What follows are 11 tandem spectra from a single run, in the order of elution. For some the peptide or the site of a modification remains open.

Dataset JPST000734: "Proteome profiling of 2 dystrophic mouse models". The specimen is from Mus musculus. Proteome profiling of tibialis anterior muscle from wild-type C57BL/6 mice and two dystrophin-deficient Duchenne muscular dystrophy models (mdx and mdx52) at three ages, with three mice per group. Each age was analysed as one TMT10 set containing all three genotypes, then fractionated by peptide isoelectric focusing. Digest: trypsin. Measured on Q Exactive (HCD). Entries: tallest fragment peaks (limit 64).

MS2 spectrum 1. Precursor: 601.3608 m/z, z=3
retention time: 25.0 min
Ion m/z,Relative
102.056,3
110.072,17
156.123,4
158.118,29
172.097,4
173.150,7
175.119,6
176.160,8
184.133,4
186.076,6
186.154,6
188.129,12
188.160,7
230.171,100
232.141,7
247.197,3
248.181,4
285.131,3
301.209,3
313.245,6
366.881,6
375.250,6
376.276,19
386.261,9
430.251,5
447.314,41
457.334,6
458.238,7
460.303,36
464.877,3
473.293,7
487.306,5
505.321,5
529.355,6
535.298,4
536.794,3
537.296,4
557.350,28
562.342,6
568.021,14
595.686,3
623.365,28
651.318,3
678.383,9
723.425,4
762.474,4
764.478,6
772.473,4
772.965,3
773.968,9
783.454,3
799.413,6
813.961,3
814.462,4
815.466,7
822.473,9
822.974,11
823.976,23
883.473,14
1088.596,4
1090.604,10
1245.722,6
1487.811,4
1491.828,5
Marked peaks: 376.28 y1 +K[+229.1629] | 447.31 y2 +A | 562.34 y3 +D | 460.30 y4++ +K[+229.1629] | 1245.72 y7 +PND | 623.37 y7++ | 557.35 b2 +[+229.1629]-VK[+100.0160] | 883.47 b5 +PND | 678.38 b7++ +K[+229.1629]D | 529.36 a2 | 595.69 p-NH3+++ | 799.41 internal PNDK[+229.1629]D | 230.17 whole tag
What it could be:
* [+229.1629]-VK[+100.0160]PNDK[+229.1629]DAK[+229.1629] (90%)

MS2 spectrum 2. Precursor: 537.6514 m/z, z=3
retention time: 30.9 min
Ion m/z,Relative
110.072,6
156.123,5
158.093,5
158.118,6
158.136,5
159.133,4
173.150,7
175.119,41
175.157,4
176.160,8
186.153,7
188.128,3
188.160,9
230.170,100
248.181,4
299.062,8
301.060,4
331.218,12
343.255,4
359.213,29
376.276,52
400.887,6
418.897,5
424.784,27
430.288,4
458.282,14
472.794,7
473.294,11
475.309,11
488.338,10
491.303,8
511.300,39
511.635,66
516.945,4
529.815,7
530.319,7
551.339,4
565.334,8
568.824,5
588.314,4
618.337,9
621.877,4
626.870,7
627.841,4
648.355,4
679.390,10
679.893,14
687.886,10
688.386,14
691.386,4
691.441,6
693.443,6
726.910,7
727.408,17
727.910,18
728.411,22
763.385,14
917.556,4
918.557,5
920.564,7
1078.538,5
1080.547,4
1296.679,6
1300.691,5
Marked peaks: 376.28 y1 +K[+229.1629] | 491.30 y2 +D | 424.78 y3++ +K[+229.1629] | 626.87 y6++ +VW[+3.9949]D | 359.21 b1 +[+229.1629]-E | 458.28 b2 +V | 648.36 b3 +W[+3.9949] | 763.39 b4 +D | 618.34 b6++ +K[+229.1629]D | 473.29 y2-H2O | 568.82 y5-NH3++ | 331.22 a1 | 430.29 a2 | 230.17 whole tag
What it could be:
* [+229.1629]-EVW[+3.9949]DK[+229.1629]DK[+229.1629] (90%)

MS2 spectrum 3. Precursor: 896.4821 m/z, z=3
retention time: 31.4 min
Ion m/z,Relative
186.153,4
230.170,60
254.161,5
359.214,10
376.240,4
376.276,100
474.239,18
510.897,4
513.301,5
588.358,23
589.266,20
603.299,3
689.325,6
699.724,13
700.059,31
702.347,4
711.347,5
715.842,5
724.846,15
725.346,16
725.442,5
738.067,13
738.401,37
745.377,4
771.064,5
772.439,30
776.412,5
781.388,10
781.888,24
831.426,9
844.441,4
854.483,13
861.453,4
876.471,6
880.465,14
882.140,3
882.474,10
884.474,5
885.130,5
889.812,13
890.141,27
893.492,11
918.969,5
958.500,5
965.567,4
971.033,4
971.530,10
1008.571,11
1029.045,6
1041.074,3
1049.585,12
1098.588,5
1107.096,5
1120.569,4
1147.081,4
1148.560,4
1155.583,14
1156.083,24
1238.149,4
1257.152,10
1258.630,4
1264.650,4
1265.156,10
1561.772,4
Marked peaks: 376.28 y1 +K[+229.1629] | 588.36 y3 +PN[+0.9840] | 772.44 y5 +PS | 513.30 y7++ +PR | 971.03 y17++ | 699.72 y18+++ +R | 738.07 y19+++ +D | 776.41 y20+++ +D | 359.21 b1 +[+229.1629]-E | 474.24 b2 +D | 589.27 b3 +D | 745.38 b4 +R | 689.33 b11++ | 724.85 b12++ +A | 1561.77 b13 +L | 781.39 b13++ | 1155.58 b20++ | 1008.57 y7-NH3 | 884.47 y15-NH3++ | 715.84 b12-H2O++ | 1147.08 b20-NH3++ | 889.81 p-H2O+++ | 890.14 p-NH3+++ | 254.16 internal PR | 230.17 whole tag | 700.06 y18+++ isotope | 725.35 b12++ isotope | 738.40 y19+++ isotope | 781.89 b13++ isotope | 971.53 y17++ isotope | 1156.08 b20++ isotope
What it could be:
* [+229.1629]-EDDRGVSQSSSALVPRPSPN[+0.9840]K[+229.1629] picked at isotope +2 (60%)

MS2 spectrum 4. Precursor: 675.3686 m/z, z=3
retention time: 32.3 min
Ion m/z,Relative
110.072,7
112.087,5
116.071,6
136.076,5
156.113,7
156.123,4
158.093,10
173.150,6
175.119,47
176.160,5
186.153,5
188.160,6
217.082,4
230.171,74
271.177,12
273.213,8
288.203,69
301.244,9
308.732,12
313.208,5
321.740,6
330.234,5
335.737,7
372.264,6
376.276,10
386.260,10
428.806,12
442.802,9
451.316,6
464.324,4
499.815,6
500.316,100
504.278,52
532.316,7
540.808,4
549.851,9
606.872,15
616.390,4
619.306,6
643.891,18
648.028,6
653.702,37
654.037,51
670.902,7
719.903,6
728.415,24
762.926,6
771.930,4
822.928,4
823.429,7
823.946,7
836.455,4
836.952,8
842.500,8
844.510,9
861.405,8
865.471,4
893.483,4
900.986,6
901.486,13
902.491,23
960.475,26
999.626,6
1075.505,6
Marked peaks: 175.12 y1 +R | 288.20 y2 +L | 504.28 y4 +SE | 619.31 y5 +D | 861.41 y7 +NQ | 960.48 y8 +V | 1075.51 y9 +D | 823.95 y12++ +K[+229.1629]TL | 532.32 b5++ | 158.09 y1-NH3 | 271.18 y2-NH3 | 999.63 b5-CH4SO | 653.70 p-CH4SO+++ | 112.09 R-NH3 immonium | 230.17 whole tag | 654.04 p-CH4SO+++ isotope
What it could be:
* [+229.1629]-M[+15.9949]K[+229.1629]TLDVNQDSELR picked at isotope +1 (99%)

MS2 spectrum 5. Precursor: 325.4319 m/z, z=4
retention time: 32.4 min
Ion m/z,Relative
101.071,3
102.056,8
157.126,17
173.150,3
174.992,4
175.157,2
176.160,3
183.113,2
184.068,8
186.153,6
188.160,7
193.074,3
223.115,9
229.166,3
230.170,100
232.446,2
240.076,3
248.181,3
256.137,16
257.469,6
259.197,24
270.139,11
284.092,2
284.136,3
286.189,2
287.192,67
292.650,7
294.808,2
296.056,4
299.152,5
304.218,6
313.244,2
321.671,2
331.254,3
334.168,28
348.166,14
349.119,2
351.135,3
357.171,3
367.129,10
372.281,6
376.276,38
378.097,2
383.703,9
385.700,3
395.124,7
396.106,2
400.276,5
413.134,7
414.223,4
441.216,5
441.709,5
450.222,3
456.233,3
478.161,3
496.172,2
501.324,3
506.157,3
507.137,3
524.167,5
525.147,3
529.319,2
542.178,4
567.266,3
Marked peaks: none made
What it could be: unknown

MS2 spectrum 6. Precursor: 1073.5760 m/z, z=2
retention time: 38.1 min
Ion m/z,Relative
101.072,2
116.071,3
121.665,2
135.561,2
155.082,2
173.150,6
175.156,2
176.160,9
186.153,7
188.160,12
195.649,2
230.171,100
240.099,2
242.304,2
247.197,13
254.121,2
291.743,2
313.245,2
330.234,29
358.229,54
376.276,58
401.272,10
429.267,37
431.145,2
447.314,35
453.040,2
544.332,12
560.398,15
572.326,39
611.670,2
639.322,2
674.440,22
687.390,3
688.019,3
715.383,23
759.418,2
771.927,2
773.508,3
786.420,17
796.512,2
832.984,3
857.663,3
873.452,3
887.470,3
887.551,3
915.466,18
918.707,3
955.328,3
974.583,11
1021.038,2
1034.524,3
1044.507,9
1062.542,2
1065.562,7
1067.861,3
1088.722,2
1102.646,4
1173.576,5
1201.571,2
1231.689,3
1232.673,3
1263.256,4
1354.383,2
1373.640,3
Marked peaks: 376.28 y1 +K[+229.1629] | 447.31 y2 +A | 560.40 y3 +L | 674.44 y4 +N | 773.51 y5 +V | 887.55 y6 +N | 974.58 y7 +S | 1102.65 y8 +Q | 1231.69 y9 +E | 358.23 b1 +[+229.1629]-Q | 429.27 b2 +A | 572.33 b3 +E[+14.0157] | 715.38 b4 +E[+14.0157] | 786.42 b5 +A | 915.47 b6 +E | 1044.51 b7 +E | 1373.64 b10 +QSN | 330.23 a1 | 401.27 a2 | 544.33 a3 | 687.39 a4 | 887.47 a6 | 101.07 Q immonium | 230.17 whole tag
What it could be:
* [+229.1629]-QAE[+14.0157]E[+14.0157]AEEQSNVNLAK[+229.1629] (90%)

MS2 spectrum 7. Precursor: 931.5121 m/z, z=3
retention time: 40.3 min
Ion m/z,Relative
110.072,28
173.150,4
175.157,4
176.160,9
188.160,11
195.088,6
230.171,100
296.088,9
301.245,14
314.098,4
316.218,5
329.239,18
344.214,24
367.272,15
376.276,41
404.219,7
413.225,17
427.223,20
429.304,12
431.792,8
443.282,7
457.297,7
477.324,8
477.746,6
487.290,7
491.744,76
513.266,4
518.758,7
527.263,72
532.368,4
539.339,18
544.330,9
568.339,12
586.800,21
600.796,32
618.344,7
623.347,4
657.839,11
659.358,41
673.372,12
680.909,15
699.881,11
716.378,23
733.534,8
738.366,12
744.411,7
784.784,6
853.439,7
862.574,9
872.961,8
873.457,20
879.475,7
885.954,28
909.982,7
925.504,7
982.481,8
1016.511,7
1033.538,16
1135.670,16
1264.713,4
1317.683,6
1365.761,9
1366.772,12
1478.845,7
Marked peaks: 376.28 y1 +K[+229.1629] | 733.53 y2 +K[+229.1629] | 367.27 y2++ | 862.57 y3 +E | 431.79 y3++ | 1135.67 y6 +GSE | 568.34 y6++ | 1264.71 y7 +E | 1365.76 y8 +T | 1478.85 y9 +L | 329.24 b1 +[+229.1629]-V | 443.28 b3 +GG | 544.33 b4 +T | 659.36 b5 +D | 716.38 b6 +G | 853.44 b7 +H | 427.22 b7++ | 982.48 b8 +E | 491.74 b8++ | 527.26 b9++ +A | 600.80 b10++ +F | 301.25 a1 | 925.50 p-NH3+++ | 195.09 internal GH | 110.07 H immonium | 230.17 whole tag | 1366.77 y8 isotope
What it could be:
* [+229.1629]-VGGTDGHEAFLLTEGSEEK[+229.1629]K[+229.1629] picked at isotope +1 (99%)

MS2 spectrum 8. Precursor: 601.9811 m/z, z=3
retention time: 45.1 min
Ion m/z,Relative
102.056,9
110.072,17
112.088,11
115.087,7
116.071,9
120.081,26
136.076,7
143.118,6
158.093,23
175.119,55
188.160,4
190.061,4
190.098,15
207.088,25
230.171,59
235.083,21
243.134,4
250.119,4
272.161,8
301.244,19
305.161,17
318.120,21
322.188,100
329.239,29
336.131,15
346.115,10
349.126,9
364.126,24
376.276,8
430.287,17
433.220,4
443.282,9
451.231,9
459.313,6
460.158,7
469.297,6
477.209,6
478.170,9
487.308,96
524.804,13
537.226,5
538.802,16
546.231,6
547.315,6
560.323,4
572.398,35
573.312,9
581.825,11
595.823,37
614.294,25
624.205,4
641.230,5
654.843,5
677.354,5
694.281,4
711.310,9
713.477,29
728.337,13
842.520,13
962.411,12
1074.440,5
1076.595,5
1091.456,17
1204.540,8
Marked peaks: 175.12 y1 +R | 322.19 y2 +F | 451.23 y3 +E | 614.29 y4 +Y | 728.34 y5 +N | 962.41 y7 +N[-17.0265]H | 1091.46 y8 +E | 546.23 y8++ | 1204.54 y9 +L | 329.24 b1 +[+229.1629]-V | 430.29 b2 +T | 487.31 b3 +G | 713.48 b5 +LL | 842.52 b6 +E | 1076.60 b8 +N[-17.0265]H | 538.80 b8++ | 595.82 b9++ +N | 677.35 b10++ +Y | 158.09 y1-NH3 | 305.16 y2-NH3 | 433.22 y3-H2O | 711.31 y5-NH3 | 537.23 y8-H2O++ | 469.30 b3-H2O | 301.24 a1 | 459.31 a3 | 207.09 internal N[-17.0265]H-CO | 235.08 internal N[-17.0265]H | 243.13 internal LE | 272.16 internal TGL | 346.12 internal EN[-17.0265]H-H2O | 349.13 internal N[-17.0265]HN | 364.13 internal EN[-17.0265]H | 477.21 internal LEN[-17.0265]H | 478.17 internal EN[-17.0265]HN | 102.06 E immonium | 110.07 H immonium | 112.09 R-NH3 immonium | 120.08 F immonium | 136.08 Y immonium | 230.17 whole tag
What it could be:
* [+229.1629]-VTGLLEN[-17.0265]HNYEFR (65%)
* [+229.1629]-VTGLLENHN[-17.0265]YEFR (10%)
The fragments leave the site open.

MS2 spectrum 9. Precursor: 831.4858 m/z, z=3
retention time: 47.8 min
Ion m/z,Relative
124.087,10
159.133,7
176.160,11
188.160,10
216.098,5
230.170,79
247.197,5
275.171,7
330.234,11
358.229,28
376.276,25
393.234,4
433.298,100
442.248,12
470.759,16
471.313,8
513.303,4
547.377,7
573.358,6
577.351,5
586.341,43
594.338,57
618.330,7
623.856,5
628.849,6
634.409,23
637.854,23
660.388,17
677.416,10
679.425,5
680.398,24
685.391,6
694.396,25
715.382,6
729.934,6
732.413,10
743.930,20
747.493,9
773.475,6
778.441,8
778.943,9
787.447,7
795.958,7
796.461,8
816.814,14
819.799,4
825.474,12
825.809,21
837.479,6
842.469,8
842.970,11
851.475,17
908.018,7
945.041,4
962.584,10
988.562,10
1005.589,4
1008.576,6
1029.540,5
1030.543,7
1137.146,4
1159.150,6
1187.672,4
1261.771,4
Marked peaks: 376.28 y1 +K[+229.1629] | 433.30 y2 +G | 1005.59 y7 | 358.23 b1 +[+229.1629]-Q | 471.31 b2 +L | 586.34 b3 +D | 715.38 b4 +E | 1187.67 b6 +K[+229.1629]D | 594.34 b6++ | 637.85 b7++ +S | 694.40 b8++ +L | 743.93 b9++ +V | 787.45 b10++ +S | 988.56 y7-NH3 | 945.04 y13-NH3++ | 628.85 b7-H2O++ | 685.39 b8-H2O++ | 778.44 b10-H2O++ | 842.97 b11-H2O++ | 330.23 a1 | 825.47 p-NH3+++ | 230.17 whole tag | 778.94 b10-H2O++ isotope | 825.81 p-NH3+++ isotope
What it could be:
* [+229.1629]-QLDEK[+229.1629]DSLVSQ[+0.9840]LSRGK[+229.1629] picked at isotope +1 (85%)

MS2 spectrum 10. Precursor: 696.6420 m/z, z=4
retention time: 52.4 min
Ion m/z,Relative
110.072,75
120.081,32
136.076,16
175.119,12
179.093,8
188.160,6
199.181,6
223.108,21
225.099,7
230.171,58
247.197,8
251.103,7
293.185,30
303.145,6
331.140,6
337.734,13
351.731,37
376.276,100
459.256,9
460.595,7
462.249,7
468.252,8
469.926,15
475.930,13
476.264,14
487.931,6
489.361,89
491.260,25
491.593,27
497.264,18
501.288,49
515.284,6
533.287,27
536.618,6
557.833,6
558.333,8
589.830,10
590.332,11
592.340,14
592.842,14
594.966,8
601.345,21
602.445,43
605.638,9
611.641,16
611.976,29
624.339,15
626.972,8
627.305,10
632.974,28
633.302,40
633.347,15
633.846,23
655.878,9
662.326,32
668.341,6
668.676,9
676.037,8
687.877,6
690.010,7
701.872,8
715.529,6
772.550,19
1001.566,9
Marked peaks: 376.28 y1 +K[+229.1629] | 489.36 y2 +L | 602.45 y3 +L | 715.53 y4 +L | 772.55 y5 +G | 351.73 b2++ +[+229.1629]-K[+229.1629]D | 533.29 b5++ +M[+15.9949]TD | 589.83 b6++ +I | 633.35 b7++ +S | 701.87 b8++ +H | 468.25 b8+++ | 497.26 b9+++ +S | 632.97 b12+++ +YED | 1001.57 b5-CH4SO | 624.34 b7-H2O++ | 223.11 internal SY-CO | 225.10 internal SH | 251.10 internal SY | 110.07 H immonium | 136.08 Y immonium | 230.17 whole tag | 590.33 b6++ isotope | 633.30 b12+++ isotope | 633.85 b7++ isotope
What it could be:
* [+229.1629]-K[+229.1629]DM[+15.9949]TDISHSYEDLGLLLK[+229.1629] picked at isotope +2 (99%)

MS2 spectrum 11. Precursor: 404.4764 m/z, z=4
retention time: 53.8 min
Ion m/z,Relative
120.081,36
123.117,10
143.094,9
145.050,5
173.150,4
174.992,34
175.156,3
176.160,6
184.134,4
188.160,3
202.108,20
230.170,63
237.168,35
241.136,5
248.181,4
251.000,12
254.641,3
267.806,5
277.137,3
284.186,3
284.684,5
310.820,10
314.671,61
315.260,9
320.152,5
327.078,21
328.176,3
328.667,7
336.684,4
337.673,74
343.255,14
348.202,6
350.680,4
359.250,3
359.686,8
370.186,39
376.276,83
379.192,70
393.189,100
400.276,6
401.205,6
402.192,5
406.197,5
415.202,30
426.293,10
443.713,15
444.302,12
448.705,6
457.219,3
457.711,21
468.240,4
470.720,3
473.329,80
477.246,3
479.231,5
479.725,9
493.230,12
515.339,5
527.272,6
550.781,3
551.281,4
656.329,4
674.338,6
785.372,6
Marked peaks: 376.28 y1 +K[+229.1629] | 473.33 y2 +P | 237.17 y2++ | 477.25 y6++ | 550.78 y7++ +F | 343.26 b1 +[+229.1629]-L | 444.30 b2 +T | 515.34 b3 +A | 359.25 y1-NH3 | 468.24 y6-H2O++ | 426.29 b2-H2O | 315.26 a1 | 120.08 F immonium | 230.17 whole tag | 551.28 y7++ isotope
What it could be:
* [+229.1629]-LTAFEEAIPK[+229.1629] with a calcium ion in place of two protons (+37.947 Da); the site is not settled (90%)